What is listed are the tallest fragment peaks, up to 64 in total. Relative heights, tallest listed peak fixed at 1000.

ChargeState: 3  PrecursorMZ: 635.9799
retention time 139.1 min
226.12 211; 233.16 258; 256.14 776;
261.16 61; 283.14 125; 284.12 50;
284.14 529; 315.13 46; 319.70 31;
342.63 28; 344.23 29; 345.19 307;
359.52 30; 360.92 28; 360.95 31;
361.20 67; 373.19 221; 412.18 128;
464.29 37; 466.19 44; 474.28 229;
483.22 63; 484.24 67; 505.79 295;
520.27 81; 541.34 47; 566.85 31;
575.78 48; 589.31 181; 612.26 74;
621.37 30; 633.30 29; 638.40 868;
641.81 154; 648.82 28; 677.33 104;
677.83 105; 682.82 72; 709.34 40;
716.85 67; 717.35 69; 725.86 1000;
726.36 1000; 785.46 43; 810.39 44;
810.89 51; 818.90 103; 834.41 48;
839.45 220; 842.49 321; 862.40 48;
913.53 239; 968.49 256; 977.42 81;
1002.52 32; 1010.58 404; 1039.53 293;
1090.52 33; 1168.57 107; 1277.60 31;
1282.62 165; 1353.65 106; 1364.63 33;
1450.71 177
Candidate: TAPWPANEAELHDLWR [high]
Chemical formula: C87H124N24O25 | Error: +0.5 ppm | Share of listed intensity explained: 61% | Backbone bonds with an ion: 12 of 15 | Species: Chlorobaculum tepidum | Measured neutral mass: 1904.918 Da
What each peak is: internal PW-CO 256.14 | internal PAN 283.14 | internal PW 284.14 | internal ANE 315.13 | y(2) 361.20 | internal PANE 412.18 | y(3) 474.28 | internal PANEA 483.22 | y(8)++ 520.27 | y(9)-H2O++ 575.78 | y(4) 589.31 | internal PANEAE 612.26 | y(10)-NH3++ 633.30 | y(10)++ 641.81 | y(11)++ 677.33 | y(11)++ M+1 677.83 | y(5)-NH3 709.34 | y(12)-H2O++ 716.85 | y(12)-NH3++ 717.35 | y(12)++ 725.86 | y(5) 726.36 | y(13)-NH3++ 810.39 | y(13)-NH3++ M+1 810.89 | y(13)++ 818.90 | y(6) 839.45 | y(7) 968.49 | y(8) 1039.53 | y(9) 1168.57 | y(10) 1282.62 | y(11) 1353.65 | y(12) 1450.71
Apparently also in the isolation window: FIPAGFPGPIVR (2+, m/z 635.87): b(2) 261.16 | y(5) 541.34 | y(6) 638.40 | y(7) 785.46 | y(8) 842.49 | y(9) 913.53 | y(10) 1010.58

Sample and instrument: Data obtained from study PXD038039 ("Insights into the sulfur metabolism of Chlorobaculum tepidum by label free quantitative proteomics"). Material from Chlorobaculum tepidum TLS was analysed. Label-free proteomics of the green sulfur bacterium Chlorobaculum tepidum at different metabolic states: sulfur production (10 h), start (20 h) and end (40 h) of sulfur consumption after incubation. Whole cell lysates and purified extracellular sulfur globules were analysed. Lysis in S-TRAP buffer, TCEP/IAA, S-TRAP digestion, C18 desalting; nanoLC (C18, 45 min gradient for globules, 180 min for cells) on Orbitrap Fusion Lumos, DDA, HCD. Experimental condition: material: whole cell lysate; time: 40 hours post incubation. The peptides come from proteins digested with trypsin. Dissociation method: HCD.